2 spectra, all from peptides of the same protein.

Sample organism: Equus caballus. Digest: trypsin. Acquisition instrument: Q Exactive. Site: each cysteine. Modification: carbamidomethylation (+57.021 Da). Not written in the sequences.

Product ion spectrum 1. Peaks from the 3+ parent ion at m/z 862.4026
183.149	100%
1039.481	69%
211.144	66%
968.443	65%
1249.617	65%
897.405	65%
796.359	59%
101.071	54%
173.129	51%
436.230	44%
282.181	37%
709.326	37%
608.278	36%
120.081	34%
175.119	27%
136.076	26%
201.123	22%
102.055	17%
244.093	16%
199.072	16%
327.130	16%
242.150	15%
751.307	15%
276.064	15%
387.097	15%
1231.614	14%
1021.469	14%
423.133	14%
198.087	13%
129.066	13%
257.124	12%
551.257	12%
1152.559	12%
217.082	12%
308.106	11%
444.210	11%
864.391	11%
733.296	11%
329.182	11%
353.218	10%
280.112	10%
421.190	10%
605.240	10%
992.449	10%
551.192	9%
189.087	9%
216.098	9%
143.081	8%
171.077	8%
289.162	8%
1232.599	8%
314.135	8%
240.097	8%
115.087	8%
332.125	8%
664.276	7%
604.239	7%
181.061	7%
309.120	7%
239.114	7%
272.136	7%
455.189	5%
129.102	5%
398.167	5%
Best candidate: SLQDCFLQQSEPLAATSTGDFNR
P(correct): 99%
Fragment annotation: 101.071 = immonium Q | 102.055 = immonium E | 115.087 = int AA-28 | 120.081 = immonium F | 143.081 = int AA | 171.077 = int TS-18 | 173.129 = a2 | 175.119 = y1 | 183.149 = int PL-28 | 189.087 = int TS | 198.087 = int QS-18 | 199.072 = int SE-18 | 201.123 = b2 | 211.144 = int PL | 216.098 = int QS | 217.082 = int SE | 242.150 = int LQ | 244.093 = int QD | 257.124 = int QQ | 272.136 = y2-17 | 276.064 = int DC | 280.112 = int CF-28 | 282.181 = int PLA | 289.162 = y2 | 308.106 = int CF | 314.135 = int SEP | 329.182 = b3 | 353.218 = int PLAA | 421.190 = int CFL | 423.133 = int DCF | 436.230 = y3 | 444.210 = b4 | 551.192 = int QDCF | 551.257 = y4 | 604.239 = b5 | 608.278 = y5 | 709.326 = y6 | 733.296 = b6-18 | 751.307 = b6 | 796.359 = y7 | 864.391 = b7 | 897.405 = y8 | 968.443 = y9 | 992.449 = b8 | 1021.469 = y10-18 | 1039.481 = y10 | 1152.559 = y11 | 1231.614 = y12-18 | 1232.599 = y12-17 | 1249.617 = y12

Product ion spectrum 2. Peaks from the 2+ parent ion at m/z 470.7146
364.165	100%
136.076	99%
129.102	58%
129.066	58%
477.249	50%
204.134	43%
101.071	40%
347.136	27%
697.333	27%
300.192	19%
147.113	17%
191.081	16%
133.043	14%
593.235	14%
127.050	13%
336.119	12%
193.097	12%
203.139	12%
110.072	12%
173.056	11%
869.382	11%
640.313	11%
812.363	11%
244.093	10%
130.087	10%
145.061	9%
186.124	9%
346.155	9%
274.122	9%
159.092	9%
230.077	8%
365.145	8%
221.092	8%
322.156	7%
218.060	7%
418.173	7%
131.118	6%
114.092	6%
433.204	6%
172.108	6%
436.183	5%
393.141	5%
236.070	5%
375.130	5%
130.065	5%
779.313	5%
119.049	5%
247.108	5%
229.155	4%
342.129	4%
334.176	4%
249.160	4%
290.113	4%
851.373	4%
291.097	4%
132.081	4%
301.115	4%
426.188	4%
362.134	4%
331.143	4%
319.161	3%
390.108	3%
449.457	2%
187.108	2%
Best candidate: AGDGYICGK
P(correct): 99%
Fragment annotation: 101.071 = a2 | 129.066 = b2 | 129.102 = y1-18 | 130.087 = y1-17 | 133.043 = immonium C(cam) | 136.076 = immonium Y | 145.061 = int GD-28 | 147.113 = y1 | 173.056 = int GD | 186.124 = y2-18 | 187.108 = y2-17 | 193.097 = int GY-28 | 204.134 = y2 | 218.060 = int CG | 221.092 = int GY | 230.077 = int GDG | 244.093 = b3 | 274.122 = int IC | 301.115 = b4 | 331.143 = int ICG | 334.176 = int GYI | 336.119 = int DGY | 346.155 = y3-18 | 347.136 = y3-17 | 364.165 = y3 | 393.141 = int GDGY | 426.188 = y8-18^2 | 477.249 = y4 | 640.313 = y5 | 697.333 = y6 | 812.363 = y7 | 851.373 = y8-18 | 869.382 = y8

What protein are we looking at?
Thrombospondin-4 (THBS4, F7E0P3).

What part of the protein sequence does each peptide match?
SLQDCFLQQSEPLAATSTGDFNR (199-221), AGDGYICGK (455-463).

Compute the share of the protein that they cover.
The peptides cover 32 of the 961 residues, i.e. 3%.